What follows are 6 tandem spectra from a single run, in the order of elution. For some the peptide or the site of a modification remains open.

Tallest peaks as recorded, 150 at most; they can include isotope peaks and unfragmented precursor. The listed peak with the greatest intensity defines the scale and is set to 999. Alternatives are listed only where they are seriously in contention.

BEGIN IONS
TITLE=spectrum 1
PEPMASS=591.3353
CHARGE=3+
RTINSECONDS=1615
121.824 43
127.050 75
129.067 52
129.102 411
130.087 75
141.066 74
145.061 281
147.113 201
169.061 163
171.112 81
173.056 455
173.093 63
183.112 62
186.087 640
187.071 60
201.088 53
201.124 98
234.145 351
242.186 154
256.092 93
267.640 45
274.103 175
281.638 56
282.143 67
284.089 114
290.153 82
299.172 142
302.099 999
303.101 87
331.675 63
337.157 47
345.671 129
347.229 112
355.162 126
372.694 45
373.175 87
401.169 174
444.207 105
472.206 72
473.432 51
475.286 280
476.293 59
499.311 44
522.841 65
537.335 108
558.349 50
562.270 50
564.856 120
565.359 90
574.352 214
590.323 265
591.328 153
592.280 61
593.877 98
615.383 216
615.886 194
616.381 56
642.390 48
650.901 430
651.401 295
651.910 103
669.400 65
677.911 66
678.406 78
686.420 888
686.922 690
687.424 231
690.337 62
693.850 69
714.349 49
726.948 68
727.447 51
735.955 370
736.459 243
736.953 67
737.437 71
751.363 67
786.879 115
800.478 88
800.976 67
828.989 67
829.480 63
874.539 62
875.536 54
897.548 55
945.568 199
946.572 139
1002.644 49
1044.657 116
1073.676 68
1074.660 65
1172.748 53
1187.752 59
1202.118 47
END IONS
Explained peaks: 147.113 [y1 +K]; 564.856 [y11^2]; 615.383 [y12^2 +T]; 650.901 [y13^2 +A]; 686.420 [y14^2 +A]; 735.955 [y15^2 +V]; 800.478 [y16^2 +E]; 828.989 [y17^2 +G]; 173.056 [b2 +N[Deamidated]G]; 302.099 [b3 +E]; 401.169 [b4 +V]; 472.206 [b5 +A]; 129.102 [y1-H2O]; 130.087 [y1-NH3]; 242.186 [y2-H2O]; 642.390 [y6-H2O]; 677.911 [y14-NH3^2]; 726.948 [y15-H2O^2]; 284.089 [b3-H2O]; 145.061 [a2]; 274.103 [a3]; 373.175 [a4]; 444.207 [a5]; 129.067 [internal GA]; 169.061 [internal GE-H2O]; 171.112 [internal VA]; 173.093 [internal AT]; 183.112 [internal LS-H2O]; 186.087 [internal GQ]; 187.071 [internal GE]; 201.124 [internal LS]; 299.172 [internal GQL]; 303.101 [b3 iso1]; 565.359 [y11^2 iso1]; 615.886 [y12^2 iso1]; 651.401 [y13^2 iso1]; 686.922 [y14^2 iso1]; 687.424 [y14^2 iso2]; 727.447 [y15-H2O^2 iso1]; 736.459 [y15^2 iso1]; 800.976 [y16^2 iso1]
First choice: N[Deamidated]GEVAATKVGALSKGQLK
Confidence: 90%
PTMs: deamidation on N1
Molecular formula: C76H134N22O26
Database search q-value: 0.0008
Protein: Thioredoxin 1 (trxA, P0AA27)
Order not shown by the fragments: K8-L17

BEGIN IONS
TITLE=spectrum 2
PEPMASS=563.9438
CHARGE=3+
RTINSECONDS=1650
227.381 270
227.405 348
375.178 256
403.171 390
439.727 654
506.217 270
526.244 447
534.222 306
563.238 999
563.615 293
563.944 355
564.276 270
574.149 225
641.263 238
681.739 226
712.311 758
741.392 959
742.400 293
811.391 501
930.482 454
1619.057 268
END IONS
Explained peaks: 526.244 [y4]; 641.263 [y5 +D]; 712.311 [y6 +A]; 811.391 [y7 +V]; 741.392 [b6]; 439.727 [b7^2 +H]; 563.615 [prec^3]; 563.944 [prec^3 iso1]; 564.276 [prec^3 iso2]; 742.400 [b6 iso1]
First choice: RDQVIEHVADMYGR picked at isotope +1
Confidence: 90%
PTMs: none
Molecular formula: C71H113N23O23S
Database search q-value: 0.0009
Protein: DNA polymerase III subunit alpha (dnaE, Q8X8X5)
Order not shown by the fragments: R1-E6, M11-R14

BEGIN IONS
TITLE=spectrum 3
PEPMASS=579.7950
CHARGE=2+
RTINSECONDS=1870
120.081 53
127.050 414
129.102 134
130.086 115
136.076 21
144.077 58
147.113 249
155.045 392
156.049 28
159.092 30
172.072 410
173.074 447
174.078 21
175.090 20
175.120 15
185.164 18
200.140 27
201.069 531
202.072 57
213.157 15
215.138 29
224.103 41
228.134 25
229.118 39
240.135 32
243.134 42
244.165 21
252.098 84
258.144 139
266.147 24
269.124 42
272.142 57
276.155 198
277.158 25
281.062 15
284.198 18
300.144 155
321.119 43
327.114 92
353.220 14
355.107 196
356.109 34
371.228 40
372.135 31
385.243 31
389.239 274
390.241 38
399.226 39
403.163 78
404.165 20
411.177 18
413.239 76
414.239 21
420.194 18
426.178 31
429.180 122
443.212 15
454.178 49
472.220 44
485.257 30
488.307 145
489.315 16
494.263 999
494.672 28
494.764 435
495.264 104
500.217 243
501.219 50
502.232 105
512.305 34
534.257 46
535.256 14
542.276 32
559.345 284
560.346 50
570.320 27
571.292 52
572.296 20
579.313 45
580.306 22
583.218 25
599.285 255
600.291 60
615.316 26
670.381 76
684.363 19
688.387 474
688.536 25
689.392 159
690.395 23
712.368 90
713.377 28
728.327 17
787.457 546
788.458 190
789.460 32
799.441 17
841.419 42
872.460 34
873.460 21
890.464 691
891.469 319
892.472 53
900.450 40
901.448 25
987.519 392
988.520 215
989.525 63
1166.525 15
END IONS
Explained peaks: 147.113 [y1 +K]; 276.155 [y2 +E]; 389.239 [y3 +L]; 488.307 [y4 +V]; 559.345 [y5 +A]; 688.387 [y6 +E]; 787.457 [y7 +V]; 890.464 [y8 +C]; 987.519 [y9 +P]; 494.263 [y9^2]; 172.072 [b2 +GN]; 269.124 [b3 +P]; 372.135 [b4 +C]; 129.102 [y1-H2O]; 130.086 [y1-NH3]; 258.144 [y2-H2O]; 371.228 [y3-H2O]; 670.381 [y6-H2O]; 872.460 [y8-H2O]; 485.257 [y9-H2O^2]; 542.276 [y10-H2O^2]; 155.045 [b2-NH3]; 252.098 [b3-NH3]; 355.107 [b4-NH3]; 454.178 [b5-NH3]; 583.218 [b6-NH3]; 144.077 [a2]; 173.074 [internal PC-CO]; 201.069 [internal PC]; 215.138 [internal LE-CO]; 229.118 [internal VE]; 243.134 [internal LE]; 284.198 [internal AVL]; 399.226 [internal VEAV]; 403.163 [internal CVEA]; 413.239 [internal EAVL]; 429.180 [internal PCVE]; 500.217 [internal PCVEA]; 599.285 [internal PCVEAV]; 156.049 [b2-NH3 iso1]; 174.078 [internal PC-CO iso1]; 202.072 [internal PC iso1]; 277.158 [y2 iso1]; 356.109 [b4-NH3 iso1]; 390.241 [y3 iso1]; 404.165 [internal CVEA iso1]; 414.239 [internal EAVL iso1]; 489.315 [y4 iso1]; 494.764 [y9^2 iso1]; 495.264 [y9^2 iso2]; 501.219 [internal PCVEA iso1]; 560.346 [y5 iso1]; 600.291 [internal PCVEAV iso1]; 689.392 [y6 iso1]; 690.395 [y6 iso2]; 788.458 [y7 iso1]; 789.460 [y7 iso2]; 873.460 [y8-H2O iso1]; 891.469 [y8 iso1]; 892.472 [y8 iso2]; 988.520 [y9 iso1]; 989.525 [y9 iso2]
First choice: GNPCVEAVLEK
Confidence: 99%
PTMs: none
Molecular formula: C49H83N13O17S
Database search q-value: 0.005
Protein: UDP-N-acetylmuramate--L-alanyl-gamma-D-glutamyl-meso-2,6-diaminoheptandioate ligase (mpl, P37773)
Order not shown by the fragments: G1-N2

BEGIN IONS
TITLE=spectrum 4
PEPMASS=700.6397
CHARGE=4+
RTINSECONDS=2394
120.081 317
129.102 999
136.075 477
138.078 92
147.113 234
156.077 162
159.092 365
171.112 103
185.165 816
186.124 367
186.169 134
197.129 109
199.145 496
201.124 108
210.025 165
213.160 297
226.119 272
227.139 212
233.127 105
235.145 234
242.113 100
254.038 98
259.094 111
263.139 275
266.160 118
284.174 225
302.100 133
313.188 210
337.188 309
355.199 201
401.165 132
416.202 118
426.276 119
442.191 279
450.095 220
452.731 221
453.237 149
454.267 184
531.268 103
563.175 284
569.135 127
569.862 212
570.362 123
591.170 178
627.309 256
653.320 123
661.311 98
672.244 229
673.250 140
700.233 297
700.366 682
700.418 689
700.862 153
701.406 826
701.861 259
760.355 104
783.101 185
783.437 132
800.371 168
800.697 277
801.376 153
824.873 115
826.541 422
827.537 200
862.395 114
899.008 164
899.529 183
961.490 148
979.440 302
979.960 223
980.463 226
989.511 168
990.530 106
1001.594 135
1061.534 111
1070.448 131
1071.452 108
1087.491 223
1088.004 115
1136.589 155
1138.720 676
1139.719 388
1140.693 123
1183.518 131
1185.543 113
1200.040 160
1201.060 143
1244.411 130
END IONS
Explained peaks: 147.113 [y1 +K]; 826.541 [y8]; 1138.720 [y11 +PSK]; 569.862 [y11^2]; 227.139 [b2 +[Delta:H(2)C(2)]-IS]; 355.199 [b3 +Q]; 454.267 [b4 +V]; 452.731 [b8^2]; 129.102 [y1-H2O]; 201.124 [y2-NH3]; 337.188 [b3-H2O]; 199.145 [a2]; 313.188 [internal PSK]; 136.075 [Imm-Y]; 570.362 [y11^2 iso1]; 827.537 [y8 iso1]; 1139.719 [y11 iso1]
First choice: [Delta:H(2)C(2)]-ISQVPTHDVGPYQNVPSKPVVILSAK
Confidence: 35%

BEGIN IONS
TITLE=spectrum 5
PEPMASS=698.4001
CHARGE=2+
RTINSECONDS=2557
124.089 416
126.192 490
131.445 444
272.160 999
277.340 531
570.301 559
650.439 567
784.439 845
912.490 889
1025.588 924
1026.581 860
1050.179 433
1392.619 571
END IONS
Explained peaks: 570.301 [y6]; 784.439 [y8 +TL]; 912.490 [y9 +Q]; 1025.588 [y10 +I]; 272.160 [b3 +SAL]
First choice: SALVIQTLAN[Ammonia-loss]GAVR
Confidence: 35%

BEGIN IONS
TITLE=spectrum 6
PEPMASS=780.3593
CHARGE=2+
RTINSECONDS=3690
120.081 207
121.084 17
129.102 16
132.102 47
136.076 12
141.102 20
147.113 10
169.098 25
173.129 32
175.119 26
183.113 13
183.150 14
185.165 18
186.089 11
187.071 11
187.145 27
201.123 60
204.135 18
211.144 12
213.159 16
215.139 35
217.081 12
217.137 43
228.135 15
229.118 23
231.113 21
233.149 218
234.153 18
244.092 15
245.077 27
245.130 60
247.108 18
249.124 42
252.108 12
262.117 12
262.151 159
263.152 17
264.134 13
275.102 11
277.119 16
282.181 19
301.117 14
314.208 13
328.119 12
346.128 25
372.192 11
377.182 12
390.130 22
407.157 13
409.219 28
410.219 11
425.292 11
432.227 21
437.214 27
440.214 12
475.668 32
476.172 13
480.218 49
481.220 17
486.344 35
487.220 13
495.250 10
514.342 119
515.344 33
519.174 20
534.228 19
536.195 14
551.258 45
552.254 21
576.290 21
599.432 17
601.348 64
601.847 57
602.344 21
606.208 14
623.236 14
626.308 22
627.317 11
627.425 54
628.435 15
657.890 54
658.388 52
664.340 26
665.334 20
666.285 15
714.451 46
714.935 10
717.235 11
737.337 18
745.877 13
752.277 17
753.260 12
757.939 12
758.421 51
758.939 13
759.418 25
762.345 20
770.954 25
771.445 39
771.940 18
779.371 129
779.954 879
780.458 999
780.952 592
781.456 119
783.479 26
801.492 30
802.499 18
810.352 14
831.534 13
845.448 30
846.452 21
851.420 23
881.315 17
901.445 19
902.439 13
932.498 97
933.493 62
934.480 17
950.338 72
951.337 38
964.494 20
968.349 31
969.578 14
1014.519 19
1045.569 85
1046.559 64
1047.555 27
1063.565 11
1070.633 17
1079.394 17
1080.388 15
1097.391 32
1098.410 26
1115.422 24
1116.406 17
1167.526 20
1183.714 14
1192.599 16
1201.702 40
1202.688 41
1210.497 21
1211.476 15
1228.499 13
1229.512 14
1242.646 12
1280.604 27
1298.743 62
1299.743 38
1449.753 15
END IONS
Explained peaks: 132.102 [y1 +L]; 233.149 [y2 +T]; 407.157 [b3 +QYD]; 536.195 [b4 +E]; 623.236 [b5 +S]; 752.277 [b6 +E]; 881.315 [b7 +E]; 968.349 [b8 +S]; 1115.422 [b9 +F]; 1228.499 [b10 +L]; 215.139 [y2-H2O]; 314.208 [y3-H2O]; 275.102 [b2-NH3]; 390.130 [b3-NH3]; 519.174 [b4-NH3]; 606.208 [b5-NH3]; 950.338 [b8-H2O]; 1097.391 [b9-H2O]; 1210.497 [b10-H2O]; 1211.476 [b10-NH3]; 264.134 [a2]; 346.128 [internal ESE]; 120.081 [Imm-F]; 136.076 [Imm-Y]; 121.084 [Imm-F iso1]; 234.153 [y2 iso1]; 951.337 [b8-H2O iso1]; 1229.512 [b10 iso1]
First choice: QYDESEESFLVTL
Confidence: 99%
PTMs: none
Molecular formula: C69H102N14O27
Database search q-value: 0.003
Protein: Phosphoenolpyruvate-dependent phosphotransferase system (ptsP, P37177)
Order not shown by the fragments: Q1-D3

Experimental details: The study's record names Escherichia coli and Saccharomyces cerevisiae. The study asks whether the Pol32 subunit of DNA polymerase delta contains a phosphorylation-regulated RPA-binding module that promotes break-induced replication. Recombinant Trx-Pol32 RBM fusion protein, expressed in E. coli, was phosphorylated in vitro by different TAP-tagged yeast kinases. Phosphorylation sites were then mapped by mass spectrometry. Experimental condition: material: recombinant Trx-Pol32 RBM (aa 248-264) fusion protein expressed in E. coli; treatment: in vitro kinase reaction with TAP-tagged Cdc5. The digesting enzyme was trypsin. For these measurements the instrument was Orbitrap Exploris 480 and fragmentation was done by HCD.